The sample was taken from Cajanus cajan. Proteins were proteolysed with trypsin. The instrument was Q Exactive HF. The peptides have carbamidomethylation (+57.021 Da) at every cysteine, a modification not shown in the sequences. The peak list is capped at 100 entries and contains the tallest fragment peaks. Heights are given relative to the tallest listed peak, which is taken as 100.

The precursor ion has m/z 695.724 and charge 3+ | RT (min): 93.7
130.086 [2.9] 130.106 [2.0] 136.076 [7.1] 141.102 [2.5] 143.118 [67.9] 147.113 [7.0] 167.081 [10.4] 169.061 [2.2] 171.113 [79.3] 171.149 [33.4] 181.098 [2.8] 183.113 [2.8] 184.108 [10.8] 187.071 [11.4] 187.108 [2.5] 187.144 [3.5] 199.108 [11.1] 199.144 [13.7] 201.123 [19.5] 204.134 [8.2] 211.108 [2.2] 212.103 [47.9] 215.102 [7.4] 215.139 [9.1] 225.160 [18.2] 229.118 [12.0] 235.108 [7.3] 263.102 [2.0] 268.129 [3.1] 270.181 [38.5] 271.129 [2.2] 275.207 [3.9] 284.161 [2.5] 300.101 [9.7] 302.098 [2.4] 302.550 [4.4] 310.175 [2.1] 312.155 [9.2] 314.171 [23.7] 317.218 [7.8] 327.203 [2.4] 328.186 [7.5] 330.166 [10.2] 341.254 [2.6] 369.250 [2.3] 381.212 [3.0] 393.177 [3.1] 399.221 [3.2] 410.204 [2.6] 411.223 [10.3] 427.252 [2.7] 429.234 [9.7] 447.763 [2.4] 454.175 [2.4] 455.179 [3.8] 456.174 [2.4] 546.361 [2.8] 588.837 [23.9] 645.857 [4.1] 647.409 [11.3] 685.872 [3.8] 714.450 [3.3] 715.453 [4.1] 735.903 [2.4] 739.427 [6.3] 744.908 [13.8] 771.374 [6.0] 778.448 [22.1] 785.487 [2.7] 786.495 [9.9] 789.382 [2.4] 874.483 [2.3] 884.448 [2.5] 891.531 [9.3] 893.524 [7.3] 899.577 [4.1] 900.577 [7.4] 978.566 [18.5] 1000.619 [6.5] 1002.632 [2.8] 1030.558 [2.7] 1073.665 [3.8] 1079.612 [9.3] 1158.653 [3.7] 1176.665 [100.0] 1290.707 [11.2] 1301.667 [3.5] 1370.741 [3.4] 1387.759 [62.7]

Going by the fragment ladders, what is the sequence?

From precursor m/z 695.724 and charge 3+, the neutral mass comes to 2084.150 Da.

The y ladder begins at 19.018 (water plus a proton) and is read from the C-terminus:
y1 147.113: +128.095 = K
y2 275.207: +128.094 = K
y? 546.361: +271.154 = residues not identified by this step
y? 647.409: +101.048 = T
y? 778.448: +131.039 = M
y? 891.531: +113.083 = L/I
y? 978.566: +87.035 = S
y? 1079.612: +101.046 = T
y? 1176.665: +97.053 = P
y? 1290.707: +114.042 = N
y? 1387.759: +97.052 = P
Last y -> MH+ (whole peptide): 697.40 = residues not identified by this step

b series from the N-terminal end, starting value H+ (1.007):
b2 171.113: +170.106 = a gap consistent with A + V, or G + L/I
b3 270.181: +99.068 = V
b4 369.250: +99.069 = V

From b 369.250, y 1387.759 and the neutral mass: 329.16 = residues not identified by this step

From these steps alone: {170.106}VV{329.16}PNPTSLMT{271.154}KK. Leu and Ile weigh the same, so both are written L.

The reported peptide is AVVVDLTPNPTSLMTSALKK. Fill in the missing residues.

170.106 Da is AV, whose residues add up to 170.106.
329.16 Da is DLT, whose residues add up to 329.159.
271.154 Da is SAL, whose residues add up to 271.153.
Total: 2084.155 Da calculated, 2084.150 Da from the precursor.

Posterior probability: 99%
Peak labels: 130.086 [y1-NH3] | 143.118 [a2] | 147.113 [y1] | 171.113 [b2] | 171.149 [internal VV-CO] | 181.098 [internal TP-H2O] | 183.113 [internal SL-H2O] | 184.108 [internal PN-CO] | 187.108 [internal VD-CO] | 187.144 [internal LT-CO] | 199.108 [internal TP] | 199.144 [internal VV] | 201.123 [internal SL] | 212.103 [internal PN] | 215.102 [internal VD] | 215.139 [internal LT] | 229.118 [internal DL] | 270.181 [b3] | 275.207 [y2] | 312.155 [internal DLT-H2O] | 314.171 [internal VVD] | 328.186 [internal VDL] | 330.166 [internal DLT] | 341.254 [a4] | 369.250 [b4] | 381.212 [y7-NH3++] | 399.221 [internal PTSL] | 410.204 [internal TPNP] | 427.252 [internal VVDL] | 429.234 [internal VDLT] | 546.361 [y5] | 588.837 [y11++] | 645.857 [y12++] | 647.409 [y6] | 685.872 [y13-NH3++] | 735.903 [y14-H2O++] | 744.908 [y14++] | 778.448 [y7] | 891.531 [y8] | 978.566 [y9] | 1079.612 [y10] | 1158.653 [y11-H2O] | 1176.665 [y11] | 1290.707 [y12] | 1370.741 [y13-NH3] | 1387.759 [y13]